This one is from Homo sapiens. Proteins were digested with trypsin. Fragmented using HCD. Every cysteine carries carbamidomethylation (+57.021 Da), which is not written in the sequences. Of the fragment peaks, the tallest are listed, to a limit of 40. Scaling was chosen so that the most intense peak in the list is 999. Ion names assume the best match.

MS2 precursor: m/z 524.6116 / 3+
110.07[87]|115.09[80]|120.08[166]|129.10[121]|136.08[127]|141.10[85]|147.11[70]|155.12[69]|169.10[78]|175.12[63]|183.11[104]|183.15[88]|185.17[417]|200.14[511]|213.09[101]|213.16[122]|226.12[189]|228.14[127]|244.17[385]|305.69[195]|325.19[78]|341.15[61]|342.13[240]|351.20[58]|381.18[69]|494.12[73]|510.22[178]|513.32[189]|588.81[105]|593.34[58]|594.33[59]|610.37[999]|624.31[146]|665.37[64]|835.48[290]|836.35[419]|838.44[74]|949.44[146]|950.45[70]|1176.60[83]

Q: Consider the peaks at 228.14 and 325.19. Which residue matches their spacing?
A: The interval measures 97.05 and matches proline (P), residue mass 97.05.

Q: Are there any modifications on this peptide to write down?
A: Yes: deamidation on Q7.

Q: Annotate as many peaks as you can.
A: 175.12 is y1 +R; 513.32 is y4 +PLQ; 610.37 is y5 +P; 305.69 is y5(2+); 835.48 is y7 +PQ; 1176.60 is y10 +PDQ(deam); 588.81 is y10(2+); 228.14 is b2 +NL; 325.19 is b3 +P; 593.34 is y5-NH3; 200.14 is a2; 141.10 is int. PA-CO; 169.10 is int. PA; 213.09 is int. PD; 226.12 is int. PQ; 342.13 is int. PDQ(deam); 381.18 is int. PAPD; 510.22 is int. PAPDQ(deam)

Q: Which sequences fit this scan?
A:
  NLPAPDQ(deam)PQPPLQR (98%)

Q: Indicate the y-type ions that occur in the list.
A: y1, y4, y5, y7 and y10.

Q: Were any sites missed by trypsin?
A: Zero.

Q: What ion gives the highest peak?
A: m/z 610.37, ion y5, the last 5 residues (PPLQR), charge 1+.